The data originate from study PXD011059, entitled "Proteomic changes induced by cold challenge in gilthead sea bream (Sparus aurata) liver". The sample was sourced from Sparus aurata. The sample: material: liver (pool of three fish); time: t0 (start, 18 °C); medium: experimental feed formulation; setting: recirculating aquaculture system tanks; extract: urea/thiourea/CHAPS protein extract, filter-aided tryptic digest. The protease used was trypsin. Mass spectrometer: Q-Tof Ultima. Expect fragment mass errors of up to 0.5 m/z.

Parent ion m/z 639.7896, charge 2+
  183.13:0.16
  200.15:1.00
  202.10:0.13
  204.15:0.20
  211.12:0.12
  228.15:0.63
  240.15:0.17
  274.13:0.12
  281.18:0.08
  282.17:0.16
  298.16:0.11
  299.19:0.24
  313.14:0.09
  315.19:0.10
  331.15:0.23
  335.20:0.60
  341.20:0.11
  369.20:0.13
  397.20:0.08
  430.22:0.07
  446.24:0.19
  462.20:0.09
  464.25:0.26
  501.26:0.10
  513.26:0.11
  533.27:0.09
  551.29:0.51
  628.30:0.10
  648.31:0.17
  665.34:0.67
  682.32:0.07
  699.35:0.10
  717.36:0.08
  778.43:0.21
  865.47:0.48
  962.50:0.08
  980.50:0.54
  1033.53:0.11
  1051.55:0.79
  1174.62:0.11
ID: NLADSINSEMGK (confident)
Calculated monoisotopic mass: 1277.5922 Da
Precursor mass error: -21.5 ppm
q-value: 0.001
Peak annotations:
a2 200.15
y10 1051.55
y6 665.34
b2 228.15
y3 335.20
y9 980.50
y5 551.29
y8 865.47
y4 464.25
b3 299.19
y7 778.43
y2 204.15
y4-H2O 446.24
y6-NH3 648.31
b3-NH3 282.17
b2-NH3 211.12
y10-H2O 1033.53
b5 501.26
y5-H2O 533.27
y9-H2O 962.50
b4-NH3 397.20
b3-H2O 281.18